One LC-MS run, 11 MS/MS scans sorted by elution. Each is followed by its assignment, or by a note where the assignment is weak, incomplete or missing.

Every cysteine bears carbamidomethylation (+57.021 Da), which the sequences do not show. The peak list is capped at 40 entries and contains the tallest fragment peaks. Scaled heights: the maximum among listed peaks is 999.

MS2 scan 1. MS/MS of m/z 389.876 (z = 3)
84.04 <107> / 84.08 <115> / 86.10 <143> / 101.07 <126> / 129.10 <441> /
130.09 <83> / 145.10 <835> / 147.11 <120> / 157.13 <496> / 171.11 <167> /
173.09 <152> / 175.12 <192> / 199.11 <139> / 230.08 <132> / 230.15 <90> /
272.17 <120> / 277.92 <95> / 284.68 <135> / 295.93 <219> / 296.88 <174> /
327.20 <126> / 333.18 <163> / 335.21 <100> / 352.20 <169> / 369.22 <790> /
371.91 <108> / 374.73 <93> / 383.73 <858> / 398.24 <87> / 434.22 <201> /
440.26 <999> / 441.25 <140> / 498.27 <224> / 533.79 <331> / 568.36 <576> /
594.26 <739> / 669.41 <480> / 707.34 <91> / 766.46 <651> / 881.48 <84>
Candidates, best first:
1. TANDPTKAPPR (near certain, 99%)
Monoisotopic mass: 1166.6044 Da | Bonds covered: 10 of 10
Matched peaks:
| m/z | ion |
|---|---|
| 440.26 | y(4) |
| 383.73 | y(7)(2+) |
| 145.10 | a(2) |
| 369.22 | y(3) |
| 766.46 | y(7) |
| 568.36 | y(5) |
| 669.41 | y(6) |
| 533.79 | y(10)(2+) |
| 498.27 | y(9)(2+) |
| 175.12 | y(1) |
| 352.20 | y(3)-NH3 |
| 171.11 | internal PT-CO |
| 173.09 | b(2) |
| 441.25 | y(8)(2+) |
| 199.11 | internal PT |
| 284.68 | y(5)(2+) |
| 230.08 | internal ND |
| 327.20 | internal PTK |
| 272.17 | y(2) |
| 84.08 | immonium K-NH3 |
| 335.21 | y(6)(2+) |
| 374.73 | y(7)-H2O(2+) |
| 230.15 | internal TK |
| 398.24 | internal PTKA |
| 881.48 | y(8) |

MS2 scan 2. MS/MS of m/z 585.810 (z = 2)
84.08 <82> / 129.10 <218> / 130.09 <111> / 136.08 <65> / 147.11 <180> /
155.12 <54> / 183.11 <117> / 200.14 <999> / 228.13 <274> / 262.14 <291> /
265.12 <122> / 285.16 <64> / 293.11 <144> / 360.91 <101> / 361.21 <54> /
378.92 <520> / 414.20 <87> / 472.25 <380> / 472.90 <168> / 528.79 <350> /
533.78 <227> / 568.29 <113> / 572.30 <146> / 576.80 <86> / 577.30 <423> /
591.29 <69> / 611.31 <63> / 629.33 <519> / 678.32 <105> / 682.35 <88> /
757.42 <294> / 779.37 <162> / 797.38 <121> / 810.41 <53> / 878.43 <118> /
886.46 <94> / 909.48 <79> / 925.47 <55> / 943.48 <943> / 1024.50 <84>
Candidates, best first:
1. NLGEKGPNVDK (near certain, 99%)
Monoisotopic mass: 1169.6041 Da | Bonds covered: 9 of 10 | Source protein: Transmembrane protein (KIW84_076746, A0A9D4VZ21) | Location: 174-184 | Protein's organism: Pisum sativum
Matched peaks:
| m/z | ion |
|---|---|
| 200.14 | a(2) |
| 943.48 | y(9) |
| 629.33 | y(6) |
| 577.30 | prec-NH3(2+) |
| 472.25 | y(9)(2+) |
| 528.79 | y(10)(2+) |
| 757.42 | y(7) |
| 262.14 | y(2) |
| 228.13 | b(2) |
| 129.10 | y(1)-H2O |
| 147.11 | y(1) |
| 572.30 | y(5) |
| 130.09 | y(1)-NH3 |
| 886.46 | y(8) |
| 414.20 | b(4) |
| 576.80 | prec-H2O(2+) |
| 1024.50 | b(10) |
| 84.08 | immonium K-NH3 |
| 909.48 | b(9) |
| 285.16 | b(3) |
| 611.31 | y(6)-H2O |
| 925.47 | y(9)-H2O |
| 361.21 | y(3) |
| 810.41 | b(8) |

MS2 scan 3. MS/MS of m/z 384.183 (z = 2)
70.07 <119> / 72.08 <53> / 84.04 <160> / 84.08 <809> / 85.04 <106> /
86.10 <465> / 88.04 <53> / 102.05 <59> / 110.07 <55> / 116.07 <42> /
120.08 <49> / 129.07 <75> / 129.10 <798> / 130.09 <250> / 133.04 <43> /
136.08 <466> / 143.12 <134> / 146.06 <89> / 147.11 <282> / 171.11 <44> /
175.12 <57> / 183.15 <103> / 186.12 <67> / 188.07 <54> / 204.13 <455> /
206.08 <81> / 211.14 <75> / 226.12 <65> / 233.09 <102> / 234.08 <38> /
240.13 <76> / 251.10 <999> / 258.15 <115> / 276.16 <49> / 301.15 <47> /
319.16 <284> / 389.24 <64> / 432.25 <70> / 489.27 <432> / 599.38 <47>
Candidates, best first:
1. DYGLDGK (near certain, 99%)
Monoisotopic mass: 766.3497 Da | Bonds covered: 5 of 6 | Source protein: Uncharacterized protein (KIW84_046320, A0A9D4XL04) | Location: 466-472 | Protein's organism: Pisum sativum
Matched peaks:
| m/z | ion |
|---|---|
| 251.10 | a(2) |
| 84.08 | immonium K-NH3 |
| 129.10 | y(1)-H2O |
| 136.08 | immonium Y |
| 86.10 | immonium L/I |
| 204.13 | y(2) |
| 489.27 | y(5) |
| 319.16 | y(3) |
| 147.11 | y(1) |
| 130.09 | y(1)-NH3 |
| 143.12 | internal GL-CO |
| 432.25 | y(4) |
| 186.12 | y(2)-H2O |
| 88.04 | a(1) |
| 301.15 | y(3)-H2O |
| 171.11 | internal GL |

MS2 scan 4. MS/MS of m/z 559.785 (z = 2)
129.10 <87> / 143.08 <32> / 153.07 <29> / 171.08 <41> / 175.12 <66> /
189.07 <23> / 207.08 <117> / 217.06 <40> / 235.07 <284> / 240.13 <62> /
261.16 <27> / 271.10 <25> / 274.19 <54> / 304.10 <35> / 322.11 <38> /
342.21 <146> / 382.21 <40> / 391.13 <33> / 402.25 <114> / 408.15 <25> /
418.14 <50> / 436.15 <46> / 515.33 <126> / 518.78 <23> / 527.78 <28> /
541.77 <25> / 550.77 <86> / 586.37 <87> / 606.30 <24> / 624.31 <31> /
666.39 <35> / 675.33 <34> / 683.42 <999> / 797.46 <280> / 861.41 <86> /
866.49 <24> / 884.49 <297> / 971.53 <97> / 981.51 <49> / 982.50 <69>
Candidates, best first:
1. M[Oxidation]SSNPALQVR (near certain, 99%)
Monoisotopic mass: 1117.5550 Da | Bonds covered: 9 of 9 | Source protein: Protein ACTIVITY OF BC1 COMPLEX KINASE 1 (KIW84_060889, A0A9D4W2N7) | Location: 552-561 | Protein's organism: Pisum sativum
Matched peaks:
| m/z | ion |
|---|---|
| 683.42 | y(6) |
| 884.49 | y(8) |
| 235.07 | b(2) |
| 797.46 | y(7) |
| 342.21 | y(6)(2+) |
| 515.33 | y(4) |
| 207.08 | a(2) |
| 402.25 | y(3) |
| 971.53 | y(9) |
| 586.37 | y(5) |
| 550.77 | prec-H2O(2+) |
| 175.12 | y(1) |
| 274.19 | y(2) |
| 418.14 | b(4)-H2O |
| 436.15 | b(4) |
| 171.08 | b(2)-CH4SO |
| 217.06 | b(2)-H2O |
| 322.11 | b(3) |
| 304.10 | b(3)-H2O |
| 666.39 | y(6)-NH3 |
| 527.78 | prec-CH4SO(2+) |
| 408.15 | a(4) |
| 866.49 | y(8)-H2O |

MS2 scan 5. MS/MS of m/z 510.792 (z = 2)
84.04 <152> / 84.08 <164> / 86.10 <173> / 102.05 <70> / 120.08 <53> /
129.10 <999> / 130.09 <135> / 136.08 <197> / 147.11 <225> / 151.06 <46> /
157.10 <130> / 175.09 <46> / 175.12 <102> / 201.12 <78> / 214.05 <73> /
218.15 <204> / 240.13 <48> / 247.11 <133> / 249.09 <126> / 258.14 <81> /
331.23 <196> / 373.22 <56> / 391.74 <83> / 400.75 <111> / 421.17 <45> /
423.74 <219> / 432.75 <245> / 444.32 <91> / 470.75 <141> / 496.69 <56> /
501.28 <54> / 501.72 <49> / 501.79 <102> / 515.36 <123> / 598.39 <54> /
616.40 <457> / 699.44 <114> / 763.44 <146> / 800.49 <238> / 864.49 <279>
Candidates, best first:
1. GVTM[Oxidation]TAILAK (toss-up, 50%)
2. GVTM[Oxidation]TALLAK (toss-up, 50%)
The I/L forms fit the peaks equally well.
Matched peaks under the best match:
| m/z | ion |
|---|---|
| 129.10 | a(2) |
| 616.40 | y(6) |
| 864.49 | y(8) |
| 432.75 | y(8)(2+) |
| 800.49 | y(8)-CH4SO |
| 147.11 | y(1) |
| 423.74 | y(8)-H2O(2+) |
| 218.15 | y(2) |
| 331.23 | y(3) |
| 86.10 | immonium L/I |
| 84.08 | immonium K-NH3 |
| 763.44 | y(7) |
| 130.09 | y(1)-NH3 |
| 157.10 | b(2) |
| 249.09 | internal TM[Oxidation] |
| 515.36 | y(5) |
| 699.44 | y(7)-CH4SO |
| 400.75 | y(8)-CH4SO(2+) |
| 501.79 | prec-H2O(2+) |
| 444.32 | y(4) |
| 258.14 | b(3) |
| 201.12 | y(2)-NH3 |
| 373.22 | y(7)-H2O(2+) |
| 598.39 | y(6)-H2O |
| 240.13 | b(3)-H2O |
| 421.17 | internal TM[Oxidation]TA |

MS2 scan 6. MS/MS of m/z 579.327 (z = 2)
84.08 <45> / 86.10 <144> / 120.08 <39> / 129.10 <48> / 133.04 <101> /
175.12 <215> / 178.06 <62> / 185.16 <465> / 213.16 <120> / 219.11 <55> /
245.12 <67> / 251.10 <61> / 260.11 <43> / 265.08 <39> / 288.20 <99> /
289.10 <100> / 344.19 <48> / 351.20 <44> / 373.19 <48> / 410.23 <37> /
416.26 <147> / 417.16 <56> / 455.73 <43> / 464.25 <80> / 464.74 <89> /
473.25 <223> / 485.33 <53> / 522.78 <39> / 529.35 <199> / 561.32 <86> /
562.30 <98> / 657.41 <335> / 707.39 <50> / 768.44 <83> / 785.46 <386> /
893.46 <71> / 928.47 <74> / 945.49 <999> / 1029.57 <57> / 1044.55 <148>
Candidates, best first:
1. IVCQQLQLR (near certain, 99%)
Monoisotopic mass: 1156.6387 Da | Bonds covered: 8 of 8 | Source protein: Pentatricopeptide repeat-containing protein (KIW84_041768, A0A9D5APR3) | Location: 791-799 | Protein's organism: Pisum sativum
Matched peaks:
| m/z | ion |
|---|---|
| 945.49 | y(7) |
| 185.16 | a(2) |
| 785.46 | y(6) |
| 657.41 | y(5) |
| 473.25 | y(7)(2+) |
| 175.12 | y(1) |
| 529.35 | y(4) |
| 1044.55 | y(8) |
| 416.26 | y(3) |
| 86.10 | immonium L/I |
| 213.16 | b(2) |
| 133.04 | immonium C(cam) |
| 289.10 | internal CQ |
| 288.20 | y(2) |
| 464.74 | y(7)-NH3(2+) |
| 768.44 | y(6)-NH3 |
| 928.47 | y(7)-NH3 |
| 417.16 | internal CQQ |
| 373.19 | b(3) |
| 260.11 | internal VC |
| 522.78 | y(8)(2+) |

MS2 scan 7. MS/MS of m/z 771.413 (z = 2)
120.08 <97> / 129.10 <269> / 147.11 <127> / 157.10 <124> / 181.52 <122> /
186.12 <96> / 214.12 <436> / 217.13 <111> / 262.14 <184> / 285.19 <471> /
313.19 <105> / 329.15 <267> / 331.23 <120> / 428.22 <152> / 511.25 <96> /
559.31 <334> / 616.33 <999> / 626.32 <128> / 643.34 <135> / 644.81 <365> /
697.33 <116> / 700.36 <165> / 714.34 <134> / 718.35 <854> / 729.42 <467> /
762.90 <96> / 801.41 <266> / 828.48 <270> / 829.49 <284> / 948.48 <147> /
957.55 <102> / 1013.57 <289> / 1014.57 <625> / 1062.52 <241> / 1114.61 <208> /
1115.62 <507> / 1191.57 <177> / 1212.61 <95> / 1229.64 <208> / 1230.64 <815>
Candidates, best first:
1. VGGVDTGQVIGPSLDK (near certain, 99%)
Monoisotopic mass: 1540.8097 Da | Bonds covered: 11 of 15 | Source protein: GST C-terminal domain-containing protein (KIW84_061748, A0A9D4W6N9) | Location: 165-180 | Protein's organism: Pisum sativum
Matched peaks:
| m/z | ion |
|---|---|
| 616.33 | y(6) |
| 285.19 | a(4) |
| 729.42 | y(7) |
| 214.12 | b(3) |
| 559.31 | y(5) |
| 1013.57 | y(10) |
| 829.49 | y(8) M+1 |
| 828.48 | y(8) |
| 129.10 | a(2) |
| 329.15 | internal GGVD |
| 1229.64 | y(12) |
| 1114.61 | y(11) |
| 262.14 | y(2) |
| 428.22 | b(5) |
| 714.34 | b(8) |
| 147.11 | y(1) |
| 157.10 | b(2) |
| 313.19 | b(4) |
| 186.12 | a(3) |
| 511.25 | b(6)-H2O |
| 762.90 | prec-NH3(2+) |
| 1212.61 | y(12)-NH3 |

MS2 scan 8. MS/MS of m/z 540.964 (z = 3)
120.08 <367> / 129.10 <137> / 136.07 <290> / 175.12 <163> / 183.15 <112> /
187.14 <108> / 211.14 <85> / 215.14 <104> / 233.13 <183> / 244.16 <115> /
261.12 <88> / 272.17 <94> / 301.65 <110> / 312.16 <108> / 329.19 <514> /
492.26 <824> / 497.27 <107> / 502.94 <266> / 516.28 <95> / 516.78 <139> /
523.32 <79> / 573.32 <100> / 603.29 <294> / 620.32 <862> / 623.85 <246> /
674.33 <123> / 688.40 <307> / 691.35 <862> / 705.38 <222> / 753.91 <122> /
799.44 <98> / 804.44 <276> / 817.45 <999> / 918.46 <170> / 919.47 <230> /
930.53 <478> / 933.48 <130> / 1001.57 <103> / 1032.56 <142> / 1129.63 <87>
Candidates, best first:
1. KPLTTFELAQYGPR (near certain, 99%)
Monoisotopic mass: 1619.8671 Da | Bonds covered: 8 of 13 | Source protein: Tocopherol cyclase (KIW84_050747, A0A9D5ACW0) | Location: 125-138 | Protein's organism: Pisum sativum
Matched peaks:
| m/z | ion |
|---|---|
| 817.45 | b(7) |
| 620.32 | y(5) |
| 691.35 | y(6) |
| 492.26 | y(4) |
| 329.19 | y(3) |
| 930.53 | b(8) |
| 120.08 | immonium F |
| 688.40 | b(6) |
| 603.29 | y(5)-NH3 |
| 136.07 | immonium Y |
| 804.44 | y(7) |
| 175.12 | y(1) |
| 933.48 | y(8) |
| 674.33 | y(6)-NH3 |
| 183.15 | internal PL-CO |
| 187.14 | internal LT-CO |
| 312.16 | y(3)-NH3 |
| 215.14 | internal LT |
| 1001.57 | b(9) |
| 799.44 | b(7)-H2O |
| 272.17 | y(2) |
| 1129.63 | b(10) |
| 211.14 | internal PL |
| 523.32 | b(5)-H2O |

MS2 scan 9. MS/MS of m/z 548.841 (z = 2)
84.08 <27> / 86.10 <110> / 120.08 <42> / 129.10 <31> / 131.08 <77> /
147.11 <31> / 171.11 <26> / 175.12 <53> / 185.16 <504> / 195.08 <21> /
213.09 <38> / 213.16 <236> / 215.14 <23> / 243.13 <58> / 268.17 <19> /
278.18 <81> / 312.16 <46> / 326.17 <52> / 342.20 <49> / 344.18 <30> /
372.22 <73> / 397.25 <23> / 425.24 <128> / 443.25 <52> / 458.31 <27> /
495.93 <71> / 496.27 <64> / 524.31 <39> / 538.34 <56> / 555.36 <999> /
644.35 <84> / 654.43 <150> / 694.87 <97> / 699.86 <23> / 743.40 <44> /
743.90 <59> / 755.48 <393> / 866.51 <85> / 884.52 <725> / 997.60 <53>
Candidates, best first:
1. VLETVPGLLR (near certain, 99%)
Monoisotopic mass: 1095.6652 Da | Bonds covered: 7 of 9 | Source protein: Inactive ATP-dependent zinc metalloprotease FTSHI 5 (KIW84_063900, A0A9D4WB26) | Location: 132-141 | Protein's organism: Pisum sativum
Matched peaks:
| m/z | ion |
|---|---|
| 555.36 | y(5) |
| 884.52 | y(8) |
| 185.16 | a(2) |
| 755.48 | y(7) |
| 213.16 | b(2) |
| 654.43 | y(6) |
| 425.24 | b(4)-H2O |
| 86.10 | immonium L/I |
| 866.51 | y(8)-H2O |
| 278.18 | y(5)(2+) |
| 243.13 | internal LE |
| 538.34 | y(5)-NH3 |
| 175.12 | y(1) |
| 997.60 | y(9) |
| 443.25 | b(4) |
| 326.17 | internal LET-H2O |
| 342.20 | b(3) |
| 524.31 | b(5)-H2O |
| 344.18 | internal LET |
| 458.31 | y(4) |
| 171.11 | internal GL |
| 215.14 | internal LE-CO |
| 268.17 | internal PGL |

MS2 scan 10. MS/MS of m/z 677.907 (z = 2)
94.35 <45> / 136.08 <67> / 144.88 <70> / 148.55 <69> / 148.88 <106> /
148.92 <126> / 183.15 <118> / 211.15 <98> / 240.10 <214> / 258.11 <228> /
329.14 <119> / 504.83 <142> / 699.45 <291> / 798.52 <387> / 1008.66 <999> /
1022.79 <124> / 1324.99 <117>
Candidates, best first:
1. SSTAPIVGLILQR (very likely, 90%)
Monoisotopic mass: 1353.7980 Da | Bonds covered: 3 of 12 | Source protein: magnesium chelatase (KIW84_062817, A0A9D4W9D3) | Location: 320-332 | Protein's organism: Pisum sativum
Matched peaks:
| m/z | ion |
|---|---|
| 1008.66 | y(9) |
| 798.52 | y(7) |
| 699.45 | y(6) |
| 258.11 | b(3)-H2O |
| 504.83 | y(9)(2+) |
| 329.14 | b(4)-H2O |
| 183.15 | internal PI-CO |
| 211.15 | internal PI |

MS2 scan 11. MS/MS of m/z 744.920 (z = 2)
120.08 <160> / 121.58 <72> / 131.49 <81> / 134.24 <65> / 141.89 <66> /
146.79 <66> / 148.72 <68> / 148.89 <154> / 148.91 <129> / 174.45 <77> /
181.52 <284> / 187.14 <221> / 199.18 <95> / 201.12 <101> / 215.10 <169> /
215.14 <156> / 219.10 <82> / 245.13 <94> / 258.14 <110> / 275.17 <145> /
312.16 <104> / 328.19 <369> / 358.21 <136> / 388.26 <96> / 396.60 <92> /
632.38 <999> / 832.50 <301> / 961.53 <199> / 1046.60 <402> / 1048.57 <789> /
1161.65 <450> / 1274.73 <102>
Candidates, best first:
1. VDILSESLPFIQK (near certain, 99%)
Monoisotopic mass: 1487.8235 Da | Bonds covered: 8 of 12 | Source protein: acetylglutamate kinase (KIW84_050929, A0A9D5AD54) | Location: 64-76 | Protein's organism: Pisum sativum
Matched peaks:
| m/z | ion |
|---|---|
| 632.38 | y(5) |
| 1048.57 | y(9) |
| 1161.65 | y(10) |
| 328.19 | b(3) |
| 832.50 | y(7) |
| 961.53 | y(8) |
| 215.10 | b(2) |
| 120.08 | immonium F |
| 275.17 | y(2) |
| 358.21 | internal LPF |
| 258.14 | y(2)-NH3 |
| 1274.73 | y(11) |
| 201.12 | internal LS |
| 388.26 | y(3) |
| 245.13 | internal PF |

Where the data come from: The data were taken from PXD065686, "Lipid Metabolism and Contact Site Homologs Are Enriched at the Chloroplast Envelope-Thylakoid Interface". Organism of origin: Lathyrus oleraceus. Experimental condition: material: chloroplast membrane fraction; extract: sucrose gradient membrane fraction, in-gel tryptic digest. The digestion used trypsin. The measurements were made on Orbitrap Eclipse.